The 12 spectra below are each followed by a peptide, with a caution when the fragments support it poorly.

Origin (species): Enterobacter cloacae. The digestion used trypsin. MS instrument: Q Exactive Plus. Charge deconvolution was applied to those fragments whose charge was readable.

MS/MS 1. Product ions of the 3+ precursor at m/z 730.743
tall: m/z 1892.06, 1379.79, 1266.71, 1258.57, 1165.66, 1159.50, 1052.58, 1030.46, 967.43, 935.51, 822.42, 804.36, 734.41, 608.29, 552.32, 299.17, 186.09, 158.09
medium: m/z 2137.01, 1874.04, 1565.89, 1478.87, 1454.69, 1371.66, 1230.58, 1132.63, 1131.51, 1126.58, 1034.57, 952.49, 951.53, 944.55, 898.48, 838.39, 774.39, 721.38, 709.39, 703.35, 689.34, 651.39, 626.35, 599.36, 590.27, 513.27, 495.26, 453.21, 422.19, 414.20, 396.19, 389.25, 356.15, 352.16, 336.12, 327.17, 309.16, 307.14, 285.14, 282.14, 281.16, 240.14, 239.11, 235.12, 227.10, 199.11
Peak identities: 158.09 is a2, 186.09 is b2, 281.16 is b3-H2O, 282.14 is b3-NH3, 299.17 is b3, 309.16 is PTQ-H2O internal, 327.17 is PTQ internal, 389.25 is y3, 414.20 is PTQS internal, 513.27 is PTQSV internal, 552.32 is y4, 626.35 is PTQSVL internal, 651.39 is y5, 951.53 is y8, 1034.57 is y9-H2O, 1052.58 is y9, 1165.66 is y10, 1266.71 is y11, 1379.79 is y12, 1478.87 is y13, 1565.89 is y14, 1874.04 is y17-H2O, 1892.06 is y17
Ranked matches: {"NAIPTQSVLTITSNVVYGK[Carbamidomethyl]K": "favoured, 70%", "NAIPTQSVLTITSNVVYGKK[Carbamidomethyl]": "outside chance, 5%"}
Too few site-determining ions to place the modification firmly.
Precursor neutral mass: 2189.207 Da

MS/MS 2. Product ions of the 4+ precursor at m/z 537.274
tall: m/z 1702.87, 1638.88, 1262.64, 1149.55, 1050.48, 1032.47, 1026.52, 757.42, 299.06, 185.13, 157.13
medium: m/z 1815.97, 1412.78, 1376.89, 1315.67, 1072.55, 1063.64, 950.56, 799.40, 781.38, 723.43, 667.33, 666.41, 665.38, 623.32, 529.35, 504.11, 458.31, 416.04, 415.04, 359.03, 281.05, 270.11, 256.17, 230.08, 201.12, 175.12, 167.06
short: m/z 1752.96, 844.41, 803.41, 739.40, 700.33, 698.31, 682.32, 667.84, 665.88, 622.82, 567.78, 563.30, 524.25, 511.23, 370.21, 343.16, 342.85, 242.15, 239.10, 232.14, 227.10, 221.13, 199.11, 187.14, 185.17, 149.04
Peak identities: 230.08 is b2, 343.16 is b3, 370.21 is y6-H2O++, 622.82 is y11-H2O++, 682.32 is b7-H2O, 700.33 is b7, 739.40 is y6-H2O, 757.42 is y6, 1032.47 is y9-H2O, 1050.48 is y9, 1149.55 is y10, 1262.64 is y11, 1315.67 is y12-H2O
Ranked matches: {"NDLQGATLAIVPGDPERVEK with an aluminium ion in place of three protons (+23.958 Da) (unlocalised)": "uncertain, 40%"}
Precursor neutral mass: 2145.067 Da

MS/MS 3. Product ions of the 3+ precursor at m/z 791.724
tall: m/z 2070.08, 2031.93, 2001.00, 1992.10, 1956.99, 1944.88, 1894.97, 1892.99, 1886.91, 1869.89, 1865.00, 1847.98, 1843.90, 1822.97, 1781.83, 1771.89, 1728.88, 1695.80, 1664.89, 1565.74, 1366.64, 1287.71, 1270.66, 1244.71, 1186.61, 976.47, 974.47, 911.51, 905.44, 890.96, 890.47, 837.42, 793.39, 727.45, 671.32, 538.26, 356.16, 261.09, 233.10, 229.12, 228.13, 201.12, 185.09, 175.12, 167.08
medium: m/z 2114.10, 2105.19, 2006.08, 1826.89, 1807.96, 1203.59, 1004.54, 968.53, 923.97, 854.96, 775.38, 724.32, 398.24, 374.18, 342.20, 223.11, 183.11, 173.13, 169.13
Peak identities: 175.12 is y1, 233.10 is a2, 261.09 is b2, 342.20 is LLD internal, 356.16 is b3-H2O, 374.18 is b3, 727.45 is y6, 1287.71 is y10, 1771.89 is y14, 1869.89 is y15-NH3, 1886.91 is y15
Ranked matches: {"EMLLDAM[Oxidation]EHPEK[Carbamyl]YPQLTIR": "outside chance, 35%"}
Precursor neutral mass: 2372.150 Da

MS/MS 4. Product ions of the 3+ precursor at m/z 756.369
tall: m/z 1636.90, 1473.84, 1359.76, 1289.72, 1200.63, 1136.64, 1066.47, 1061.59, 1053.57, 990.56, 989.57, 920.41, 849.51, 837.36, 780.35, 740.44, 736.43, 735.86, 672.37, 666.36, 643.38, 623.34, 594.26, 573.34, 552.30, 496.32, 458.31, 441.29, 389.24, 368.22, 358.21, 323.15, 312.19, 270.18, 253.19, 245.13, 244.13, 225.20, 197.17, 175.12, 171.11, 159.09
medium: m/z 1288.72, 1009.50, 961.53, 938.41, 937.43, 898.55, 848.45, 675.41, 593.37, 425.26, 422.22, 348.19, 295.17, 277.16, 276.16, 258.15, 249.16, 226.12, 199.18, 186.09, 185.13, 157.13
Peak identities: 159.09 is imm. W, 186.09 is b2, 258.15 is y2-H2O, 276.16 is y2, 323.15 is b3, 348.19 is IAY internal, 389.24 is y3, 422.22 is b4, 425.26 is y7++, 552.30 is y4, 594.26 is b6, 623.34 is y5, 736.43 is y6, 780.35 is b7, 837.36 is b8, 849.51 is y7, 920.41 is b9-H2O, 938.41 is b9, 989.57 is y9-CH4SO, 1053.57 is y9, 1066.47 is b10, 1136.64 is y10-CH4SO, 1200.63 is y10
Ranked matches: {"ANHVGDWGTQFGM[Oxidation]LIAYLEK as its M+1 isotope": "secure, 99%"}
Protein's organism: Enterobacter cloacae
Precursor neutral mass: 2266.085 Da (M+1 peak)
Order taken from the database: A1-N2, G5-D6, G12-M13, E19-K20

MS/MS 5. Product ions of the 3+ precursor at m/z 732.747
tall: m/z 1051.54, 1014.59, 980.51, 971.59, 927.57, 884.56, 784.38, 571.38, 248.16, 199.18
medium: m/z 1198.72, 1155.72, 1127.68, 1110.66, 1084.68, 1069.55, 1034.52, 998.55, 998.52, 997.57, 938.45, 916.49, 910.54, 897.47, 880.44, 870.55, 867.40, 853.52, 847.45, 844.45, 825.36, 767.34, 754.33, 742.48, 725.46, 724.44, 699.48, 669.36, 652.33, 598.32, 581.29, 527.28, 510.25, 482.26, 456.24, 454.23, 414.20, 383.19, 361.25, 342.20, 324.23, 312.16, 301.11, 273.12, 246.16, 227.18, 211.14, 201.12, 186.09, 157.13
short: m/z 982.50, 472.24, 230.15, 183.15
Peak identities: 183.15 is PL-CO internal, 186.09 is NA internal, 199.18 is a2, 201.12 is IS internal, 211.14 is PL internal, 227.18 is b2, 230.15 is y2-H2O, 248.16 is y2, 273.12 is SGQ internal, 301.11 is DNA internal, 324.23 is PLI internal, 342.20 is b3, 361.25 is y3, 414.20 is LDNA internal, 456.24 is b4, 510.25 is b5-NH3, 527.28 is b5, 571.38 is y5, 581.29 is b6-NH3, 598.32 is b6, 652.33 is b7-NH3, 669.36 is b7, 725.46 is y6-NH3, 742.48 is y6, 784.38 is b8, 853.52 is y7-NH3, 880.44 is b9-NH3, 897.47 is b9, 910.54 is y8-NH3, 927.57 is y8, 980.51 is b10-H2O, 997.57 is y9-NH3, 998.52 is b10, 1014.59 is y9, 1051.54 is b11-H2O, 1069.55 is b11, 1110.66 is y10-NH3, 1127.68 is y10, 1198.72 is y11
Ranked matches: {"LLDNAAADLTAISGQK[Carbamyl]PLITK": "probable, 90%"}
Protein's organism: Enterobacter cloacae
Precursor neutral mass: 2195.219 Da
Order taken from the database: G14-Q15, P17-L18, T20-K21

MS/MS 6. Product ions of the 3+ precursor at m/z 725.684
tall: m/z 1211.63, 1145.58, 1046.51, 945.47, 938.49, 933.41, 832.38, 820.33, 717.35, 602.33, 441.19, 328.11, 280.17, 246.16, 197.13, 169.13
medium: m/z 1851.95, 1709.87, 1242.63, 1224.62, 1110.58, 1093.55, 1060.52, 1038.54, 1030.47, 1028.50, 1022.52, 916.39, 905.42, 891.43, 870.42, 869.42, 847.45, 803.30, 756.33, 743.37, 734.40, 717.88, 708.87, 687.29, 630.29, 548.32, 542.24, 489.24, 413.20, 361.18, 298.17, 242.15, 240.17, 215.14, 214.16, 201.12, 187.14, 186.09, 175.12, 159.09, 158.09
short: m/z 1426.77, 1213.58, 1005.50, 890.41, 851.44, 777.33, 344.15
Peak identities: 158.09 is y1-NH3, 169.13 is PV-CO internal, 175.12 is y1, 187.14 is IT-CO internal, 197.13 is PV internal, 201.12 is VT internal, 214.16 is IQ-CO internal, 215.14 is IT internal, 242.15 is IQ internal, 246.16 is y2, 280.17 is PVT-H2O internal, 298.17 is PVT internal, 328.11 is b2, 344.15 is b5-H2O++, 361.18 is y3, 413.20 is a3, 441.19 is b3, 489.24 is y4, 542.24 is b4, 602.33 is y5, 687.29 is b5-H2O, 717.35 is y6, 756.33 is b6-CH4SO, 820.33 is b6, 832.38 is y7, 869.42 is b7-CH4SO, 870.42 is b7-CH4SO 13C, 905.42 is a7, 933.41 is b7, 945.47 is y8, 1028.50 is y9-H2O, 1030.47 is b8, 1046.51 is y9, 1145.58 is y10, 1224.62 is y11-H2O, 1242.63 is y11
Ranked matches: {"[Carbamyl]-M[Oxidation]HITYDLPVTIDDIQDAR": "favoured, 80%", "[Carbamyl]-MH[Oxidation]ITYDLPVTIDDIQDAR": "outside chance, 5%"}
Too few site-determining ions to place the modification firmly.
Protein's organism: Enterobacter cloacae
Precursor neutral mass: 2174.030 Da

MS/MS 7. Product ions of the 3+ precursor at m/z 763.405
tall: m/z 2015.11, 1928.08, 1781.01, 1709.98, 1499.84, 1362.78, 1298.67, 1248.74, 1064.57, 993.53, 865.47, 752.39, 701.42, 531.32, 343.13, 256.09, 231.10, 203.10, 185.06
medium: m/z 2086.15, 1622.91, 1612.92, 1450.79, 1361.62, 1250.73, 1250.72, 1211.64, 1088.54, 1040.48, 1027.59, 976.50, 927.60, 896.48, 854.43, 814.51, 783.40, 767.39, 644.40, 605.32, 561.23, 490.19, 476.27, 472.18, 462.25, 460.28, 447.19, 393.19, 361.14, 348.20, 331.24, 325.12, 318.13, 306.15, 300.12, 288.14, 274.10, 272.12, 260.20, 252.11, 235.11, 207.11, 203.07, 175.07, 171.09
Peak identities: 175.07 is a2, 185.06 is b2-H2O, 203.07 is b2, 207.11 is SF-CO internal, 235.11 is SF internal, 252.11 is HN internal, 256.09 is b3-H2O, 260.20 is y2, 272.12 is AEA internal, 274.10 is b3, 288.14 is ASF-H2O internal, 306.15 is ASF internal, 331.24 is y3, 343.13 is b4-H2O, 348.20 is PLH internal, 361.14 is b4, 460.28 is y4, 462.25 is PLHN internal, 490.19 is b5-H2O, 531.32 is y5, 561.23 is b6-H2O, 644.40 is y6, 701.42 is y7, 814.51 is y8, 927.60 is y9, 1040.48 is b10, 1248.74 is y12, 1361.62 is b13, 1362.78 is y13, 1499.84 is y14, 1612.92 is y15, 1709.98 is y16, 1781.01 is y17, 1928.08 is y18, 2015.11 is y19, 2086.15 is y20
Ranked matches: {"DSASFAPLHNPAH[Oxidation]LIGIAEALK": "favoured, 70%"}
Precursor neutral mass: 2287.193 Da

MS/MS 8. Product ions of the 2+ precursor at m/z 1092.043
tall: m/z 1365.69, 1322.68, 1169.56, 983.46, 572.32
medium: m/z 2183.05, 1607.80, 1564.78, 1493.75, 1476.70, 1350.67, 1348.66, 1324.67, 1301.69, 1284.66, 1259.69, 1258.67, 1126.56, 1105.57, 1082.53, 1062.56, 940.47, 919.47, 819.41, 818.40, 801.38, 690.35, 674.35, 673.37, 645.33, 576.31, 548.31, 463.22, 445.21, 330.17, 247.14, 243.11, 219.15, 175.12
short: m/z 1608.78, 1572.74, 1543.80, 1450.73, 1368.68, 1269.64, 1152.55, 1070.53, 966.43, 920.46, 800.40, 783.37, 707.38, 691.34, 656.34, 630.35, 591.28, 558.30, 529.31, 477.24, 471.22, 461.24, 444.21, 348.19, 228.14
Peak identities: 175.12 is y1, 219.15 is a2, 228.14 is LN internal, 243.11 is NQ internal, 247.14 is b2, 330.17 is TDL internal, 348.19 is b3, 444.21 is TDLN internal, 445.21 is b4-H2O, 463.22 is b4, 471.22 is DLNQ internal, 548.31 is a5, 558.30 is b5-H2O, 572.32 is y4, 576.31 is b5, 656.34 is y5-NH3, 673.37 is y5, 674.35 is y11-H2O++, 690.35 is b6, 800.40 is b7-H2O, 801.38 is b7-NH3, 818.40 is b7, 919.47 is y7-CH4SO, 940.47 is b16++, 966.43 is y7-NH3, 983.46 is y7, 1082.53 is y8, 1105.57 is y9-CH4SO, 1152.55 is y9-NH3, 1169.56 is y9, 1301.69 is y11-CH4SO, 1348.66 is y11-NH3, 1365.69 is y11, 1476.70 is y12-NH3, 1493.75 is y12, 1607.80 is y13
Ranked matches: {"FVTDLNQPVSVYM[Oxidation]TPK[Carbamyl]ER": "probable, 85%"}
Protein's organism: Enterobacter cloacae
Precursor neutral mass: 2182.071 Da
Order taken from the database: F1-V2, P8-V9, Y12-M13, P15-K16

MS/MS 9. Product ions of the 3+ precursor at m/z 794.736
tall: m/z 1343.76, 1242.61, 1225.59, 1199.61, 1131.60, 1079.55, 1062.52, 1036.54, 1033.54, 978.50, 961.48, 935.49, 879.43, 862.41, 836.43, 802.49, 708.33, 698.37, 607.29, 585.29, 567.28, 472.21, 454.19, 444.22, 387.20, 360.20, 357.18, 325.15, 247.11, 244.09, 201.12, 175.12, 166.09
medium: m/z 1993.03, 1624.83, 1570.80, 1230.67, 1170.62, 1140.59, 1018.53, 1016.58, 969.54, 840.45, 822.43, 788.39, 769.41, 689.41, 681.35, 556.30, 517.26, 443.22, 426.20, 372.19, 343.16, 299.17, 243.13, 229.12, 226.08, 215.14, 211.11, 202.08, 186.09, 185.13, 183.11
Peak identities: 175.12 is y1, 185.13 is IA internal, 201.12 is a2, 202.08 is SN internal, 211.11 is b2-H2O, 215.14 is EL-CO internal, 226.08 is NE-H2O internal, 229.12 is b2, 243.13 is EL internal, 244.09 is NE internal, 325.15 is b3-H2O, 343.16 is b3, 357.18 is NEL internal, 387.20 is y3, 444.22 is y4, 454.19 is b4-H2O, 472.21 is b4, 567.28 is b5-H2O, 585.29 is b5, 607.29 is y5, 681.35 is b6-NH3, 698.37 is b6, 708.33 is y6, 769.41 is b7, 822.43 is b8-H2O, 840.45 is b8, 862.41 is y7-NH3, 879.43 is y7, 961.48 is y8-NH3, 978.50 is y8, 1062.52 is y9-NH3, 1079.55 is y9, 1140.59 is b11, 1225.59 is y10-NH3, 1242.61 is y10
Ranked matches: {"EVNELIAASNVYTVK[Carbamyl]TYGPDR": "probable, 90%"}
Precursor neutral mass: 2381.186 Da
Order taken from the database: E1-V2, S9-V11, P19-D20

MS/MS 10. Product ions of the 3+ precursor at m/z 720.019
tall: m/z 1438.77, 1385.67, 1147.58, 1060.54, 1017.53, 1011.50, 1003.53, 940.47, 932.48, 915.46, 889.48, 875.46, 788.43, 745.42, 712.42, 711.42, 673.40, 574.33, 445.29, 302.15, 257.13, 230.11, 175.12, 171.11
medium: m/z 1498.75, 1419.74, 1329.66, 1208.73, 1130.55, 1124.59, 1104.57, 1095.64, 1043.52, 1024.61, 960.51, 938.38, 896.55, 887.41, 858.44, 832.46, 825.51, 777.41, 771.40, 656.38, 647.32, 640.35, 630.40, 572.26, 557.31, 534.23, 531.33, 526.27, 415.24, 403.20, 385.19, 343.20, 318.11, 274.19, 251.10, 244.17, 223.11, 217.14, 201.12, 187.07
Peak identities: 171.11 is b2, 175.12 is y1, 201.12 is LS internal, 223.11 is SY-CO internal, 251.10 is SY internal, 274.19 is y2, 302.15 is b3, 403.20 is AMLS internal, 415.24 is b4, 445.29 is y3, 557.31 is y4-NH3, 574.33 is y4, 647.32 is b6-H2O, 656.38 is y5-NH3, 673.40 is y5, 771.40 is y6-NH3, 788.43 is y6, 858.44 is y7-NH3, 875.46 is y7, 915.46 is y8-NH3, 932.48 is y8, 1003.53 is y9, 1043.52 is y10-NH3, 1060.54 is y10, 1130.55 is y11-NH3, 1147.58 is y11
Ranked matches: {"VAMLSYSTGTSGAGSDVEK[Carbamyl]VR": "probable, 90%"}
Precursor neutral mass: 2157.035 Da
Order taken from the database: V1-A2, S5-T10

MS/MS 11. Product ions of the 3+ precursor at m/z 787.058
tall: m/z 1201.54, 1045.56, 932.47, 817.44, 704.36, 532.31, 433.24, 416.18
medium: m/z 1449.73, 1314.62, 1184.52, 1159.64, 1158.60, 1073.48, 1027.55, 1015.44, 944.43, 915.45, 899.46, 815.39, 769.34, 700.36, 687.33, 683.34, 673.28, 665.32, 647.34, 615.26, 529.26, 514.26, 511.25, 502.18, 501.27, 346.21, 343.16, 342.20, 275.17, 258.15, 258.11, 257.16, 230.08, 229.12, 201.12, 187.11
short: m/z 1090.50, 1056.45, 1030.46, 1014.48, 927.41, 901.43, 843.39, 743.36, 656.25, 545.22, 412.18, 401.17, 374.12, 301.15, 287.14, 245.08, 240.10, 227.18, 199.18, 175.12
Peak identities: 187.11 is b2, 199.18 is IL-CO internal, 201.12 is DI-CO internal, 227.18 is IL internal, 229.12 is DI internal, 230.08 is ND internal, 240.10 is EQ-H2O internal, 245.08 is DE internal, 257.16 is y2-H2O, 258.11 is EQ internal, 258.15 is y2-NH3, 275.17 is y2, 287.14 is K[Carbamyl]D internal, 301.15 is b3, 342.20 is ILD internal, 343.16 is NDI internal, 346.21 is y3, 374.12 is DEE internal, 401.17 is DLGD internal, 416.18 is b4, 433.24 is y4, 501.27 is a5, 502.18 is DEEQ internal, 511.25 is b5-H2O, 529.26 is b5, 532.31 is y5, 545.22 is K[Carbamyl]DEE internal, 647.34 is y6, 683.34 is b6-NH3, 687.33 is y7-NH3, 700.36 is b6, 704.36 is y7, 815.39 is b7, 817.44 is y8, 915.45 is y9-NH3, 927.41 is b8-NH3, 932.47 is y9, 944.43 is b8, 1027.55 is y10-H2O, 1045.56 is y10, 1056.45 is b9-NH3, 1073.48 is b9, 1184.52 is b10-NH3, 1201.54 is b10, 1314.62 is b11
Ranked matches: {"SVNDIK[Carbamyl]DEEQILDLGDVSAQK": "probable, 90%"}
Protein's organism: Enterobacter cloacae
Precursor neutral mass: 2358.152 Da
Order taken from the database: S1-V2, Q20-K21

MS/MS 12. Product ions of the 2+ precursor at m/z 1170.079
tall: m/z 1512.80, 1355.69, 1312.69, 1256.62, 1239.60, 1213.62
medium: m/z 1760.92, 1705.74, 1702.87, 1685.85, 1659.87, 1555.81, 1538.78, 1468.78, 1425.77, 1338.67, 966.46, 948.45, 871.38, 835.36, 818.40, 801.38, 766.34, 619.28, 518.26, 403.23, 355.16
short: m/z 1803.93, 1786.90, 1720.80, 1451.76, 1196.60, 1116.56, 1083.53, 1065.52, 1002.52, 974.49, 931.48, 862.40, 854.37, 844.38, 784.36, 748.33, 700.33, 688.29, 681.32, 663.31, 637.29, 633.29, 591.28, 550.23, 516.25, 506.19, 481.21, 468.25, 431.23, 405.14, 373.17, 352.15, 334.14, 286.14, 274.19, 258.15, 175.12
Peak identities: no ion series assigned
Ranked matches: no peptide assigned
Precursor neutral mass: 2338.143 Da